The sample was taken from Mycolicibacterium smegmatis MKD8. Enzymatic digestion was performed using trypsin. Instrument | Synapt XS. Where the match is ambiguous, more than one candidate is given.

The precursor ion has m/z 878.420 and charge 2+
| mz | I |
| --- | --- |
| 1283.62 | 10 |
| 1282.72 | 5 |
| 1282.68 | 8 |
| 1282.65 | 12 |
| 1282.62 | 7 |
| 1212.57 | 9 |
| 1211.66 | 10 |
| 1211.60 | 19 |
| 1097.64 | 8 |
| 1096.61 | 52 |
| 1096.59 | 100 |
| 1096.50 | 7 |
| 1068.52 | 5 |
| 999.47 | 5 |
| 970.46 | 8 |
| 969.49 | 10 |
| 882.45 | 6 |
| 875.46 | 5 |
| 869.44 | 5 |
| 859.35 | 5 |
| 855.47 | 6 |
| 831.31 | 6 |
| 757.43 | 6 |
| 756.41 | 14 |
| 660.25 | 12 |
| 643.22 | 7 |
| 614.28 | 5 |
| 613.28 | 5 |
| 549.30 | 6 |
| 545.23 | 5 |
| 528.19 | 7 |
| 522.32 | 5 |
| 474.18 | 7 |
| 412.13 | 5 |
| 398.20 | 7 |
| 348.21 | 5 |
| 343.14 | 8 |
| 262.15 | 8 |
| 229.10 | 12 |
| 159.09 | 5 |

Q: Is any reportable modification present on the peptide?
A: No, there is none to report.

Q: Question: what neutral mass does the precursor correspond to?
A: 1754.825 Da, i.e. (m/z − 1.00728) × 2.

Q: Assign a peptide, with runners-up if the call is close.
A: NGGNMADPGSVAYLFSR, 99%

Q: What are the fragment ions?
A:
1096.59 → y10
1211.60 → y11
756.41 → y6
229.10 → b3
660.25 → b7
1282.65 → y12
262.15 → y2
343.14 → b4
528.19 → b6-NH3
474.18 → b5
643.22 → b7-NH3
855.47 → y7
545.23 → b6

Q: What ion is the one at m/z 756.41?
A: m/z 756.41 = y6; the last 6 residues (AYLFSR), charge 1+.

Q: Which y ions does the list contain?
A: y2, y6, y7, y10, y11 and y12.

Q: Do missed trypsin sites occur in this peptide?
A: Missed cleavages: none.